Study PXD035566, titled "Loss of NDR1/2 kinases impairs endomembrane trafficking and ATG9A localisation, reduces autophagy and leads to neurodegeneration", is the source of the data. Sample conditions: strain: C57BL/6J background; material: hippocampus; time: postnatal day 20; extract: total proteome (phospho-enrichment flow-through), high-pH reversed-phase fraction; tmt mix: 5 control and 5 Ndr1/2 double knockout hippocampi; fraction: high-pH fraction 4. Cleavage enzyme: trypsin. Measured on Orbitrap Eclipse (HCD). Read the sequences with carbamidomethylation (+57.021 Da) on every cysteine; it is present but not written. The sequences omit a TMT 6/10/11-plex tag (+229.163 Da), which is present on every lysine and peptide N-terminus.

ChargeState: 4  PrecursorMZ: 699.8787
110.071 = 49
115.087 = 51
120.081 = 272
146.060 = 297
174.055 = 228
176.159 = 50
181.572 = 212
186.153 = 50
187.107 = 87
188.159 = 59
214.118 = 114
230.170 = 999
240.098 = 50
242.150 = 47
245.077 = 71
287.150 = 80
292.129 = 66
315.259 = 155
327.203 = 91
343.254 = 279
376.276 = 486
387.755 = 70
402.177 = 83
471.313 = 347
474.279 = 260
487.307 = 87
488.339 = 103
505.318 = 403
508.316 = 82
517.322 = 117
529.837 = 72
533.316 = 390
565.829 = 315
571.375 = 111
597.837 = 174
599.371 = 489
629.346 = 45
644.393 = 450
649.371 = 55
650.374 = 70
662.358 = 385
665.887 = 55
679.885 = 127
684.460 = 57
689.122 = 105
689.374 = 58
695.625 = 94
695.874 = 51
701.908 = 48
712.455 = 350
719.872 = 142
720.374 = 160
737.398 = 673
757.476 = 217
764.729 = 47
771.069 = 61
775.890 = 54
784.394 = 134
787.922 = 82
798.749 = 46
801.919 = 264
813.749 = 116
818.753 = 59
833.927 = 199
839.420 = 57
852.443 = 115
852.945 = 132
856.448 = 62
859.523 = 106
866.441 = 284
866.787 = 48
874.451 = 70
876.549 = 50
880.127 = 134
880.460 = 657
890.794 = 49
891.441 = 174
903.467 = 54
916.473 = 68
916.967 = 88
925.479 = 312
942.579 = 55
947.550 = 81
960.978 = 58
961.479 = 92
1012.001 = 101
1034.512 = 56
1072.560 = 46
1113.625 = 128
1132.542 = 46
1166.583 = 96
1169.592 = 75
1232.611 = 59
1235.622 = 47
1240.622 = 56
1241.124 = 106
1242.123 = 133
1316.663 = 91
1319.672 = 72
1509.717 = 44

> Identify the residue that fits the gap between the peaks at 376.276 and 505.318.
Measured gap 129.042 versus residue mass 129.043: a match to glutamate (E).

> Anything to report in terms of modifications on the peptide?
Modified: yes (oxidation to kynurenine on W14).

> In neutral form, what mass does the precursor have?
It comes to 2795.486 Da, via (m/z − 1.00728) × 4.

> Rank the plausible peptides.
* LQQLFRDVEDEETW(kyn)IREK, probability 90%

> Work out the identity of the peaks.
376.276 y1, 505.318 y2, 387.755 y4^2+, 533.316 y6^2+, 597.837 y7^2+, 662.358 y8^2+, 719.872 y9^2+, 784.394 y10^2+, 833.927 y11^2+, 891.441 y12^2+, 818.753 y17^3+, 343.254 b1, 471.313 b2, 599.371 b3, 712.455 b4, 859.523 b5, 508.316 b6^2+, 565.829 b7^2+, 679.885 b9^2+, 737.398 b10^2+, 801.919 b11^2+, 866.441 b12^2+, 916.967 b13^2+, 1012.001 b14^2+, 764.729 b16^3+, 487.307 y2-H2O, 644.393 y3-NH3, 757.476 y4-NH3, 947.550 y5-NH3, 474.279 y5-NH3^2+, 960.978 y13-NH3^2+, 1034.512 y14-NH3^2+, 1113.625 b7-NH3, 315.259 a1, 571.375 a3, 684.460 a4, 695.625 precursor-NH3^4+, 242.150 int(QL), 245.077 int(ED), 292.129 int(TW(kyn)), 120.081 imm(F), 230.170 intact tag, 695.874 precursor-NH3^4+ isotope, 720.374 y9^2+ isotope, 961.479 y13-NH3^2+ isotope

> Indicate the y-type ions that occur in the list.
y1, y2, y4, y6, y7, y8, y9, y10, y11, y12 and y17.

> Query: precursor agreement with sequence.
Taking 699.8788 as the calculated m/z, the error equals -0.1 ppm.